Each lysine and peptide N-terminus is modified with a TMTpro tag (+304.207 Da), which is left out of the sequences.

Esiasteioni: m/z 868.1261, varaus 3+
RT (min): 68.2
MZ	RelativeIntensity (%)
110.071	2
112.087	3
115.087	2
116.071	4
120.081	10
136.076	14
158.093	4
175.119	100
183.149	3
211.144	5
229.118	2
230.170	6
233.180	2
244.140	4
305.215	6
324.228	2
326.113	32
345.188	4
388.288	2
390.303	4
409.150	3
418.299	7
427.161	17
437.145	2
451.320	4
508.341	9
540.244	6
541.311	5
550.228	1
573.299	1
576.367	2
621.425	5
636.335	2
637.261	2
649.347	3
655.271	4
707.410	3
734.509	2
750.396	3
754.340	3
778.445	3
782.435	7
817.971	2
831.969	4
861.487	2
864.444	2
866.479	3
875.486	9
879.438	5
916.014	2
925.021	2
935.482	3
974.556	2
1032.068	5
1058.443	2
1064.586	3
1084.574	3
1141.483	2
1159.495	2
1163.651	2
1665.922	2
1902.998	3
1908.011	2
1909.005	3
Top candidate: LTGMAFRVPTANVSVVDLTC[Trioxidation]R
Posterior probability: 90%
Also possible: n/a
Mods: trioxidation on C20
Precursor error: -0.6 ppm
Share of listed intensity explained: 69%
Cleavages seen: 14 of 20
Protein: Glyceraldehyde-3-phosphate dehydrogenase (GAPDH, P04406)
What each peak is:
  112.087 Imm-R-NH3
  120.081 Imm-F
  158.093 y1-NH3
  175.119 y1
  229.118 DL internal
  305.215 cleaved tag
  326.113 y2
  390.303 a1
  409.150 y3-H2O
  418.299 b1
  427.161 y3
  540.244 y4
  541.311 b7++
  576.367 b3
  637.261 y5-H2O
  655.271 y5
  707.410 b4
  754.340 y6
  778.445 b5
  782.435 b12++
  831.969 b13++
  866.479 b14-H2O++
  875.486 b14++
  916.014 b15-H2O++
  925.021 b15++
  974.556 b16++
  1032.068 b17++
  1064.586 b7-NH3
  1163.651 b8-NH3

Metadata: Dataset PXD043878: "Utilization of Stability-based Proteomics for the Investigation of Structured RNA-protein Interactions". Sample: Homo sapiens. Sample details: strain: LNCaP; material: nuclear lysate. The proteins had been digested by trypsin. Tandem mass spectra were obtained on Orbitrap Exploris 480 by means of HCD fragmentation.